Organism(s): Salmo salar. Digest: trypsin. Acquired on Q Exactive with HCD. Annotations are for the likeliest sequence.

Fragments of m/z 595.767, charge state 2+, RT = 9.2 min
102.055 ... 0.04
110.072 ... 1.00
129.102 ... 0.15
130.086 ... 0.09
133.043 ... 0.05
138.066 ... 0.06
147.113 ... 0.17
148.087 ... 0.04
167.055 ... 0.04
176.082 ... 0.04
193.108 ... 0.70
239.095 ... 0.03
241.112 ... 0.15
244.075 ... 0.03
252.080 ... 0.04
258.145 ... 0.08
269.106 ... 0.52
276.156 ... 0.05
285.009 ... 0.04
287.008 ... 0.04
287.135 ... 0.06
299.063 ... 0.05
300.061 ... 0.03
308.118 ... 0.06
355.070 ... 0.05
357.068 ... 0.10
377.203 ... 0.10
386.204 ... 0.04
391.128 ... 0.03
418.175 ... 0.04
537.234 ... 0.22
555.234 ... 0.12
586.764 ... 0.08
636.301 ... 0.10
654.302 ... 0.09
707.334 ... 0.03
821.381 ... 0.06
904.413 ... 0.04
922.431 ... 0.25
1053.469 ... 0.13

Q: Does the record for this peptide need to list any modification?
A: Yes, it bears carbamidomethylation on C7.

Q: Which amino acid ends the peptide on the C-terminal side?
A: Lysine, K.

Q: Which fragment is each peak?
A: y1+ +K at 147.11, y2+ +E at 276.16, y3+ +T at 377.20, y4+ +C[+57.0215] at 537.23, y5+ +V at 636.30, y6+ +A at 707.33, y7+ +N at 821.38, y8+ +T at 922.43, y9+ +M at 1053.47, b2+ +HM at 269.11, b5+ +TNA at 555.23, b6+ +V at 654.30, y1-H2O+ at 129.10, y1-NH3+ at 130.09, y2-H2O+ at 258.15, y8-H2O+ at 904.41, a2+ at 241.11, precursor-H2O++ at 586.76, int TNA at 287.14, int TNAV at 386.20, int C[+57.0215]TE at 391.13, int MTNA at 418.18, imm E at 102.06, imm H at 110.07, imm C(cam) at 133.04

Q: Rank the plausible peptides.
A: HMTNAVC[+57.0215]TEK
Certainty: 0.99

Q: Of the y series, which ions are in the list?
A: y1, y2, y3, y4, y5, y6, y7, y8 and y9.

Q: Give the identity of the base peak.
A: m/z 110.072 is due to imm H, that is, the immonium ion of histidine.

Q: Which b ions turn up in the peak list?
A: b2, b5 and b6.

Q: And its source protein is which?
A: Apolipoprotein B-100 (apoba, A0A1S3SQ44), residues 243 to 252.